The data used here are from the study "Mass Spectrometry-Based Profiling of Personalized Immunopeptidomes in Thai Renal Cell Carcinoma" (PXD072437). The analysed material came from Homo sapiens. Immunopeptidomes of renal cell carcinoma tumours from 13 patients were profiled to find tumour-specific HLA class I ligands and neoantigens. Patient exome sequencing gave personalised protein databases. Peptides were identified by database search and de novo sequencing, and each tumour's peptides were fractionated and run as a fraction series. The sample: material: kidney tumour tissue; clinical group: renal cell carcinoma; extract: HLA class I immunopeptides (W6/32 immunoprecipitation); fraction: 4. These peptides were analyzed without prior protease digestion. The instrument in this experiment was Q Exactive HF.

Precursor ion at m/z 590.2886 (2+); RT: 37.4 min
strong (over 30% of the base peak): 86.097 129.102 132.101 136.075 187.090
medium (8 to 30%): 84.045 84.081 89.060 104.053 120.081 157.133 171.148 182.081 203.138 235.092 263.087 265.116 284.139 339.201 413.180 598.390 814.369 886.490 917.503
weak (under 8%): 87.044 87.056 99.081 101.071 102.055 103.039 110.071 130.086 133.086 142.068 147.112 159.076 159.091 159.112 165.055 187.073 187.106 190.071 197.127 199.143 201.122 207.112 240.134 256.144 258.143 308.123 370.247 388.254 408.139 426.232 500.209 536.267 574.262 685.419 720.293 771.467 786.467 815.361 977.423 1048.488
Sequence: KEPWESGYAL - 90%
Modified residues: none; Molecular formula: C55H78N12O17; Mass error: +1.6 ppm; Protein's organism: Homo sapiens; Stretches of unproven order: K1-E2, P3-G7
Identified fragments:
* 136.075 = imm(Y)
* 86.097 = imm(L/I)
* 132.101 = y(1)
* 203.138 = y(2)
* 84.081 = imm(K-NH3)
* 284.139 = internal PW
* 413.180 = internal EPW
* 814.369 = b(7)
* 84.045 = imm(E-H2O)
* 240.134 = b(2)-H2O
* 977.423 = b(8)
* 256.144 = internal PW-CO
* 258.143 = b(2)
* 102.055 = imm(E)
* 159.091 = imm(W)
* 720.293 = internal PWESGY
* 308.123 = internal SGY
* 500.209 = internal PWES